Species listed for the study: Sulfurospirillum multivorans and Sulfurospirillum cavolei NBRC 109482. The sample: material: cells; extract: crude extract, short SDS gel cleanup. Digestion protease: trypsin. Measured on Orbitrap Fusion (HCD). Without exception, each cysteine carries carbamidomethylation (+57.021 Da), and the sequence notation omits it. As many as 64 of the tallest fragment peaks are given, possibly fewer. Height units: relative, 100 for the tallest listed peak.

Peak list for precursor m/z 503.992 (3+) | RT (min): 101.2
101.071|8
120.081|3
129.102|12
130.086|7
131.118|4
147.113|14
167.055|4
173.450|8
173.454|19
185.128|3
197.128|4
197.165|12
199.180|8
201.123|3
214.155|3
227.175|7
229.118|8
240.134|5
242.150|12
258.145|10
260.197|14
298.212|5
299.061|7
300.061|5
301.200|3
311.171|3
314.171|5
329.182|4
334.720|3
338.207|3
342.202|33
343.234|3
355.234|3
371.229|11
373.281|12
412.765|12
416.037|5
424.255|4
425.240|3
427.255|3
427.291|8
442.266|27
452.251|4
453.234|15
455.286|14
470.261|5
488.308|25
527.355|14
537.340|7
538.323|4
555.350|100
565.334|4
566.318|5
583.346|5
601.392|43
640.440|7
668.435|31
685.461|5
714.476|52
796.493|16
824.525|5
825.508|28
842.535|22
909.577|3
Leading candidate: KEALLLQLLDLIK
Match confidence: 0.99
Matched intensity: 82% | Organism: Sulfurospirillum multivorans | Observed mass: 1508.954 Da
Ion assignments:
mz,ion
147.113,y1
260.197,y2
373.281,y3
488.308,y4
601.392,y5
301.200,y5++
714.476,y6
842.535,y7
258.145,b2
329.182,b3
442.266,b4
555.350,b5
668.435,b6
334.720,b6++
796.493,b7
909.577,b8
129.102,y1-H2O
130.086,y1-NH3
824.525,y7-H2O
825.508,y7-NH3
412.765,y7-H2O++
240.134,b2-H2O
311.171,b3-H2O
424.255,b4-H2O
425.240,b4-NH3
537.340,b5-H2O
538.323,b5-NH3
527.355,a5
640.440,a6
185.128,internal-AL
199.180,internal-LL-CO
201.123,internal-LD-CO
214.155,internal-LQ-CO
227.175,internal-LL
229.118,internal-LD
242.150,internal-LQ
298.212,internal-ALL
314.171,internal-EAL
342.202,internal-LLD
355.234,internal-LLQ
427.255,internal-EALL
455.286,internal-LLDL
470.261,internal-QLLD
101.071,imm Q